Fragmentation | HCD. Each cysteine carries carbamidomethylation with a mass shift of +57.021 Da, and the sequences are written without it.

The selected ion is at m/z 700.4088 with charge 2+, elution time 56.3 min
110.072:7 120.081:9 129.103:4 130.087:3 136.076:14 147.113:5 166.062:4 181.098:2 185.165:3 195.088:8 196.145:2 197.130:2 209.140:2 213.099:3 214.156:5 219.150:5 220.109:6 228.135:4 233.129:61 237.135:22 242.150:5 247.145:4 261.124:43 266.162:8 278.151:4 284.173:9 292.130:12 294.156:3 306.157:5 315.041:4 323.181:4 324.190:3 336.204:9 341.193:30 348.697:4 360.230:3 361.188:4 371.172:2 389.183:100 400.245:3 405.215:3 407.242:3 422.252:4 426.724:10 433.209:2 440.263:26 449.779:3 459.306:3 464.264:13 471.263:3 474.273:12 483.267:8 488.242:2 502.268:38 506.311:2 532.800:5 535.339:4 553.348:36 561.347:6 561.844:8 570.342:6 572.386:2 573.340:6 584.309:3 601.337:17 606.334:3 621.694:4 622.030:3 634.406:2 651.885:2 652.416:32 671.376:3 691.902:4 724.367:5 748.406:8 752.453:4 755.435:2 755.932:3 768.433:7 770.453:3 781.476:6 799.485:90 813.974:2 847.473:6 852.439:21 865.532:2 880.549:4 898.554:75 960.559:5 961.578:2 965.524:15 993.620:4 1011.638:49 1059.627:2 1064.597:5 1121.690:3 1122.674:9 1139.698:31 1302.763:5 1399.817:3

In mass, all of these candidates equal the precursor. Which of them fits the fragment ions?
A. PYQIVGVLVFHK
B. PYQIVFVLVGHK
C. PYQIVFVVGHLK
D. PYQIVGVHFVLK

B

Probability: 0.99
Explained peaks: y1+ 147.113, y2+ 284.173, y3+ 341.193, y4+ 440.263, y5+ 553.348, y6+ 652.416, y7+ 799.485, y7++ 400.245, y8+ 898.554, y8++ 449.779, y9+ 1011.638, y10+ 1139.698, y11+ 1302.763, y11++ 651.885, b2+ 261.124, b3+ 389.183, b4+ 502.268, b5+ 601.337, b6+ 748.406, b7+ 847.473, b8+ 960.559, b9+ 1059.627, y1-H2O+ 129.103, y1-NH3+ 130.087, y2-H2O+ 266.162, y3-H2O+ 323.181, y4-H2O+ 422.252, y10-NH3+ 1122.674, y10-NH3++ 561.844, b3-H2O+ 371.172, b5-NH3+ 584.309, a2+ 233.129, a3+ 361.188, a4+ 474.273, a5+ 573.340, precursor-NH3++ 691.902, precursor+ 1399.817, internal-GH 195.088, internal-QI-CO 214.156, internal-VF-CO 219.150, internal-QI 242.150, internal-VF 247.145, internal-YQ 292.130, internal-VGH 294.156, internal-IVF 360.230, internal-YQI 405.215, internal-LVGH 407.242, imm H 110.072, imm F 120.081, imm Y 136.076